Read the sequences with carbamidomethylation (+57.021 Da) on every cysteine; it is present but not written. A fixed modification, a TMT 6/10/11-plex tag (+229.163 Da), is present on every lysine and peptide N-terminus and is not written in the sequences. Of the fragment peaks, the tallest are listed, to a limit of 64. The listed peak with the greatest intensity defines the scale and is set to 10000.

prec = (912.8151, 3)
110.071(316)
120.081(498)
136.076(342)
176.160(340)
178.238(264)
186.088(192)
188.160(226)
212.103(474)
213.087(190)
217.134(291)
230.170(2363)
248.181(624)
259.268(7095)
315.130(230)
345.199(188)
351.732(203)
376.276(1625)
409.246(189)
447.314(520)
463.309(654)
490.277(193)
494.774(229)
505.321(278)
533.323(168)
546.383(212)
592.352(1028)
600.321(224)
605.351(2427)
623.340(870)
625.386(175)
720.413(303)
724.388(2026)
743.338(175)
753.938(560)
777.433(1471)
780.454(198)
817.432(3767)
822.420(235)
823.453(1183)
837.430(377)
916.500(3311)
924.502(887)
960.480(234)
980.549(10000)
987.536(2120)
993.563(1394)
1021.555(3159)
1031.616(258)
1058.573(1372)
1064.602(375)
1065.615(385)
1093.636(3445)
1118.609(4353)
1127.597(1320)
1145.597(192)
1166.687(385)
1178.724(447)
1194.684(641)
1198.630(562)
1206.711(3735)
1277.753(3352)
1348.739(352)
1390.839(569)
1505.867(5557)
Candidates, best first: {"FLDPDVAASAAAENAAGLVTCSK": "confident"}
Formula: C113[13C]8H196N28[15N]2O39S; Theoretical neutral mass: 2735.4206 Da; Share of listed intensity explained: 38%; Bond coverage: 13 of 22; Residues the ladder does not order: F1-D3, P4-D5, A10-A15, G17-L18
Matched peaks: 376.276 -> y1 +K; 463.309 -> y2 +S; 623.340 -> y3 +C; 724.388 -> y4 +T; 823.453 -> y5 +V; 993.563 -> y7 +GL; 1064.602 -> y8 +A; 605.351 -> b3 +FLD; 817.432 -> b5 +PD; 916.500 -> b6 +V; 987.536 -> b7 +A; 1058.573 -> b8 +A; 1145.597 -> b9 +S; 1118.609 -> y9-17; 1127.597 -> b9-18; 1198.630 -> b10-18; 315.130 -> internal AEN; 120.081 -> imm(F); 230.170 -> intact tag
Probably co-isolated: DKYDIIALDLPPFGQSEK [z=3] - 505.321 -> y2; 592.352 -> y3; 720.413 -> y4; 777.433 -> y5; 924.502 -> y6; 980.549 -> b4; 1021.555 -> y7; 1093.636 -> b5; 1206.711 -> b6; 1277.753 -> b7; 1390.839 -> b8; 1505.867 -> b9

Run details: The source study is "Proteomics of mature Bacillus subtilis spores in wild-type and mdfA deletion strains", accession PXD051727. This one is from Bacillus subtilis PY79. The sample was digested using trypsin. Spectra from Orbitrap Fusion.